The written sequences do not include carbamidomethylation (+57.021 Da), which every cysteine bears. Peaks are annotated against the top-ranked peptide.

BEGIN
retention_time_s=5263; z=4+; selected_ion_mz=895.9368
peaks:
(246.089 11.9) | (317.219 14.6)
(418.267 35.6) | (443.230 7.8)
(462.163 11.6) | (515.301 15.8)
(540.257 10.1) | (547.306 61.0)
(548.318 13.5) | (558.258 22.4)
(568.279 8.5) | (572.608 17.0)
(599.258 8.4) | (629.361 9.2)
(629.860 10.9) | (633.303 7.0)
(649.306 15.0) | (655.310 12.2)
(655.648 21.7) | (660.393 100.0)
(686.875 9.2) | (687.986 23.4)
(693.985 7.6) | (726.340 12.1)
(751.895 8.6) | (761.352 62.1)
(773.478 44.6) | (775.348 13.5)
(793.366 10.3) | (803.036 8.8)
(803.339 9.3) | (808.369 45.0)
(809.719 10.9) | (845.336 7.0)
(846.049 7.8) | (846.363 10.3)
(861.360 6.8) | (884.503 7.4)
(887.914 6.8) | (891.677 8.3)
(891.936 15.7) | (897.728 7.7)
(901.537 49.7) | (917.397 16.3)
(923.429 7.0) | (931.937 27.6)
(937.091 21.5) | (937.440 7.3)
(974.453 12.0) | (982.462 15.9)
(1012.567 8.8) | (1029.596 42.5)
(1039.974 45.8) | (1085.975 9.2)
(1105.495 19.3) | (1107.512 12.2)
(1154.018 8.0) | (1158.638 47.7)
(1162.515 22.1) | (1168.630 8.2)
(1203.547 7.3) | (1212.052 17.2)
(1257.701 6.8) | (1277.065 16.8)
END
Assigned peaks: 317.219 = y3, 418.267 = y4, 547.306 = y5, 660.393 = y6, 773.478 = y7, 901.537 = y8, 1029.596 = y9, 515.301 = y9++, 1158.638 = y10, 1257.701 = y11, 629.361 = y11++, 751.895 = y13++, 846.363 = b8, 917.397 = b9, 761.352 = b15++, 931.937 = b18++, 982.462 = b19++, 1039.974 = b20++, 1105.495 = b21++, 1162.515 = b22++, 1212.052 = b23++, 884.503 = y8-NH3, 1012.567 = y9-NH3, 923.429 = b18-NH3++, 1154.018 = b22-NH3++, 1203.547 = b23-NH3++, 891.677 = p-NH3++++, 246.089 = internal MN, 443.230 = internal PPFT, 462.163 = internal TDMN, 558.258 = internal PPFTD, 629.860 = y11++ 13C, 891.936 = p-NH3++++ 13C
Best hit: GP(ox)VNAEDFAPIHADAPPFTDMNVEQQILETGIK
Certainty: highly likely, 90%
PTMs: oxidation on P2
Formula: C158H242N40O53S
Monoisotopic mass: 3579.7192 Da
Error: -0.3 ppm
Intensity explained: 67%
Cleavages seen: 16 of 32
Neutral mass: 3579.718 Da

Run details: Organism of origin: Adineta vaga. Experimental condition: material: whole animal soluble protein extract. Enzymatic digestion was performed using trypsin. MS used: timsTOF Pro.